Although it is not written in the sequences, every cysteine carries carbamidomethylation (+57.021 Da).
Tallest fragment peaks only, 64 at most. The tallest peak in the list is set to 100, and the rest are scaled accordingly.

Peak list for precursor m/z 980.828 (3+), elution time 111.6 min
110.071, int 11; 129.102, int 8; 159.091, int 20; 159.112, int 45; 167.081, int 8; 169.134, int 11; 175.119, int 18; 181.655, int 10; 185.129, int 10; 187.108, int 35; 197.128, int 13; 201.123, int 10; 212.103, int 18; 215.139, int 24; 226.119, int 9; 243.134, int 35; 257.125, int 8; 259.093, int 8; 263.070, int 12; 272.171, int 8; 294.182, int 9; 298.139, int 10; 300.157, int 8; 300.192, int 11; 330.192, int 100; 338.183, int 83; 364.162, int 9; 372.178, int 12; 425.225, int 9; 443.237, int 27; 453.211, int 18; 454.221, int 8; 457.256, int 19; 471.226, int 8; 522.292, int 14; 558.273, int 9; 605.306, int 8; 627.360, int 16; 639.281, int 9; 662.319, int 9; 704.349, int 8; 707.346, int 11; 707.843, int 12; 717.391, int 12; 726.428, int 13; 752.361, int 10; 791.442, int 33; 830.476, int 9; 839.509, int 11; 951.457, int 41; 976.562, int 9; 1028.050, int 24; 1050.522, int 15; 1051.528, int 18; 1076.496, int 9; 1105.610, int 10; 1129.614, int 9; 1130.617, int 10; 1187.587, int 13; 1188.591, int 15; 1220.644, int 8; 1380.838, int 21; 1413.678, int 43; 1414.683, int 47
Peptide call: SVLEETTLADVAGGALPEHVAQLADDYR
Assignment confidence: 0.90
Also possible: none
Mods: none
Formula: C127H202N34O46
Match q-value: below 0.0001
Taxon: Mycobacterium tuberculosis
Stretches of unproven order: S1-V2, T6-L16, P17-E18, A21-Q22, A24-D25
Fragment annotation: {"y1": 175.12, "y2": 338.18, "y3": 453.21, "y5": 639.28, "y6": 752.36, "y8": 951.46, "y9": 1050.52, "y10": 1187.59, "y12": 1413.68, "y12++": 707.35, "b2": 187.11, "b3": 300.19, "b5": 558.27, "a2": 159.11, "int. AGGA": 257.13, "int. LAD": 300.16, "int. PEH": 364.16, "int. LEE": 372.18, "imm. H": 110.07, "y12++ isotope": 707.84, "y9 isotope": 1051.53, "y10 isotope": 1188.59, "y12 isotope": 1414.68}

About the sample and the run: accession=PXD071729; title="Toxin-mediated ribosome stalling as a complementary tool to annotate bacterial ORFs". Species sampled: Mycobacterium tuberculosis H37Rv. Proteins were subjected to digestion with trypsin. These spectra were measured on Orbitrap Eclipse.